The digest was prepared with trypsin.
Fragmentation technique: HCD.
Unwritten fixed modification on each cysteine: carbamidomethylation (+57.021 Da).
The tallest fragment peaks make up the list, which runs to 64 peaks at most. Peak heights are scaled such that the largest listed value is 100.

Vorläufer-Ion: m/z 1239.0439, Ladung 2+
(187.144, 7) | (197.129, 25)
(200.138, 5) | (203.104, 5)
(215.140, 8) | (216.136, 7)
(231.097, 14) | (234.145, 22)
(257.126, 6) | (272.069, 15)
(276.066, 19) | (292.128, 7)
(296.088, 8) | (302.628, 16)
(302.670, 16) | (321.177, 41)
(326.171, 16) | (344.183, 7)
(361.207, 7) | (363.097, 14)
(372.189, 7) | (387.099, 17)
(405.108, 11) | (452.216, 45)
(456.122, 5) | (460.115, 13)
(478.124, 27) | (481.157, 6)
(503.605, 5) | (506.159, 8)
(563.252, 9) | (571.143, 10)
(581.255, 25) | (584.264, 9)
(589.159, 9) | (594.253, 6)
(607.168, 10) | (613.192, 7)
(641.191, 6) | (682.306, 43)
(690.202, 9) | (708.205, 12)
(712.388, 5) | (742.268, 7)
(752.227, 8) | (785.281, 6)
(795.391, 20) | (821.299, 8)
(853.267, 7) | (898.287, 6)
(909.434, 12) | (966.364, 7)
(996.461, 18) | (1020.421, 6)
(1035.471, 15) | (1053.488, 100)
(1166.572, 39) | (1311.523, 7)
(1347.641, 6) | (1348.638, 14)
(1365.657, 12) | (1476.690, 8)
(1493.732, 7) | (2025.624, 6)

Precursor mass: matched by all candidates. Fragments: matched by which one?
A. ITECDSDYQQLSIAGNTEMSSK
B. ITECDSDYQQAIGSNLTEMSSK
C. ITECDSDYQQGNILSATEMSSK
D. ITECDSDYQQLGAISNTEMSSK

B. Series b and y, matched ions: 10 for A, 16 for B, 10 for C and 11 for D.

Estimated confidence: near certain
Assignments: 187.144 a2; 197.129 b2-H2O; 203.104 internal TE-CO; 215.140 b2; 216.136 y2-H2O; 231.097 internal TE; 234.145 y2; 257.126 internal QQ; 276.066 internal CD; 292.128 internal YQ; 321.177 y3; 326.171 b3-H2O; 344.183 b3; 363.097 internal CDS; 372.189 internal IGSN; 387.099 internal ECD-H2O; 405.108 internal ECD; 452.216 y4; 478.124 internal CDSD; 481.157 internal DSDY; 563.252 y5-H2O; 581.255 y5; 682.306 y6; 795.391 y7; 821.299 b7; 909.434 y8; 966.364 b8-H2O; 996.461 y9; 1035.471 y10-H2O; 1053.488 y10; 1166.572 y11; 1311.523 b11; 1347.641 y13-H2O; 1348.638 y13-NH3; 1365.657 y13; 1476.690 y14-NH3; 1493.732 y14